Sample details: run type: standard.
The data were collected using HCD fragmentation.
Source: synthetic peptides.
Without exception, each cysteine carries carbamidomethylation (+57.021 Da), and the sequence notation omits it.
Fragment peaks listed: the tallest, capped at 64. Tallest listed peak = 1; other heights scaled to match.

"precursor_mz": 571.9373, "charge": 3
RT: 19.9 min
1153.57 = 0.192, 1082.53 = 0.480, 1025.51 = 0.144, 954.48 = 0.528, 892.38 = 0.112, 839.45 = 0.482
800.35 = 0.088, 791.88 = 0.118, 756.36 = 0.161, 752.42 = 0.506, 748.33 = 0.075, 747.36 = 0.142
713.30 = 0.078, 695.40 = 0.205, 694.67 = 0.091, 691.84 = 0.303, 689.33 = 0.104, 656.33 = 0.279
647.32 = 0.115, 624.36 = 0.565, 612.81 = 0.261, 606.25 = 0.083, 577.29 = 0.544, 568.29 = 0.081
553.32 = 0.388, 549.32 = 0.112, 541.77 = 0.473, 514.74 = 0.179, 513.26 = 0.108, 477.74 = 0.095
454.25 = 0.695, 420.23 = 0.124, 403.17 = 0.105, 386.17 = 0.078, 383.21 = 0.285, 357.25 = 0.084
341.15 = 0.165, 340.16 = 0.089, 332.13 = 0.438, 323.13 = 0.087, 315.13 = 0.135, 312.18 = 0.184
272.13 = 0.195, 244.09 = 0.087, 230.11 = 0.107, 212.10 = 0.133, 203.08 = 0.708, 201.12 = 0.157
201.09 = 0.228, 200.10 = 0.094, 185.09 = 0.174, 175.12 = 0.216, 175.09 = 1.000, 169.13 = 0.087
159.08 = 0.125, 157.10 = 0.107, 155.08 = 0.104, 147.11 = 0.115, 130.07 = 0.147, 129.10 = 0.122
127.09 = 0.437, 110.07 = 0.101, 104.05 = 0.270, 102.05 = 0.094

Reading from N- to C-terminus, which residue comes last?
R (arginine).

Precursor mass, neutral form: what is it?
Mass (neutral) 1712.790 Da, computed as (m/z − 1.00728) × 3.

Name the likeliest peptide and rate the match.
MAEASAAGADSGAAVAAHR [secure]

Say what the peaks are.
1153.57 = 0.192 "y13", 1082.53 = 0.480 "y12", 1025.51 = 0.144 "y11", 954.48 = 0.528 "y10", 892.38 = 0.112 "n/a", 839.45 = 0.482 "y9"
800.35 = 0.088 "n/a", 791.88 = 0.118 "y18++", 756.36 = 0.161 "y17++", 752.42 = 0.506 "y8", 748.33 = 0.075 "n/a", 747.36 = 0.142 "y17-H2O++"
713.30 = 0.078 "n/a", 695.40 = 0.205 "y7", 694.67 = 0.091 "n/a", 691.84 = 0.303 "y16++", 689.33 = 0.104 "n/a", 656.33 = 0.279 "y15++"
647.32 = 0.115 "y15-H2O++", 624.36 = 0.565 "y6", 612.81 = 0.261 "y14++", 606.25 = 0.083 "n/a", 577.29 = 0.544 "y13++", 568.29 = 0.081 "n/a"
553.32 = 0.388 "y5", 549.32 = 0.112 "n/a", 541.77 = 0.473 "y12++", 514.74 = 0.179 "n/a", 513.26 = 0.108 "y11++", 477.74 = 0.095 "y10++"
454.25 = 0.695 "y4", 420.23 = 0.124 "y9++", 403.17 = 0.105 "b4", 386.17 = 0.078 "n/a", 383.21 = 0.285 "y3", 357.25 = 0.084 "n/a"
341.15 = 0.165 "n/a", 340.16 = 0.089 "n/a", 332.13 = 0.438 "b3", 323.13 = 0.087 "n/a", 315.13 = 0.135 "internal AGAD", 312.18 = 0.184 "y2"
272.13 = 0.195 "internal AEA", 244.09 = 0.087 "internal GAD", 230.11 = 0.107 "internal ASA", 212.10 = 0.133 "internal ASA-H2O", 203.08 = 0.708 "b2", 201.12 = 0.157 "n/a"
201.09 = 0.228 "internal AE", 200.10 = 0.094 "internal AAG", 185.09 = 0.174 "n/a", 175.12 = 0.216 "y1", 175.09 = 1.000 "a2", 169.13 = 0.087 "n/a"
159.08 = 0.125 "internal AS", 157.10 = 0.107 "n/a", 155.08 = 0.104 "n/a", 147.11 = 0.115 "n/a", 130.07 = 0.147 "n/a", 129.10 = 0.122 "n/a"
127.09 = 0.437 "n/a", 110.07 = 0.101 "H immonium", 104.05 = 0.270 "M immonium", 102.05 = 0.094 "E immonium"

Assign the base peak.
m/z 175.09 is a2: the first 2 residues (MA), charge 1+, minus CO.